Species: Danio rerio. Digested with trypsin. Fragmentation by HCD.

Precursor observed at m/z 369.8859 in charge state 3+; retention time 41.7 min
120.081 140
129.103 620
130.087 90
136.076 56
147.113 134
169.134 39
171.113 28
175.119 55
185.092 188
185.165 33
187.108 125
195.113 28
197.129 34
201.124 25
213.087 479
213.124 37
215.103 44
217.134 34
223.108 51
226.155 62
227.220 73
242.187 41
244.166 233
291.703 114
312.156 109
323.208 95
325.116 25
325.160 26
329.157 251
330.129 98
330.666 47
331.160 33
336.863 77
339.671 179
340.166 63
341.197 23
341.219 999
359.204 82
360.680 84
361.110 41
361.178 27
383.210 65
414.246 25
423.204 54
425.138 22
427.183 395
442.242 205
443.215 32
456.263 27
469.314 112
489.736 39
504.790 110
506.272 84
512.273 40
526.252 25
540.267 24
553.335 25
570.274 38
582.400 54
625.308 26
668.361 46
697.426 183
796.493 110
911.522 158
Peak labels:
129.10  y(1)-H2O
130.09  y(1)-NH3
147.11  y(1)
169.13  a(2)
171.11  y(3) 2+
197.13  b(2)
226.16  y(2)-H2O
244.17  y(2)
291.70  y(5) 2+
312.16  b(3)
323.21  y(3)-H2O
330.13  int DVD
336.86  y(9) 3+
341.22  y(3)
427.18  int PDVD
443.22  int DVDI
456.26  y(8) 2+
469.31  y(4)
504.79  y(9) 2+
526.25  b(5)
540.27  int PDVDI
582.40  y(5)
668.36  int PDVDIK
697.43  y(6)
796.49  y(7)
911.52  y(8)
Candidates, best first:
1. VPDVDIKPPK | 99%
PTMs: none; Elemental formula: C51H86N12O15; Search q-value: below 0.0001; Protein match: AHNAK nucleoprotein (ahnak, F1QZ50); Position in protein: 922-931; Neutral mass: 1106.636 Da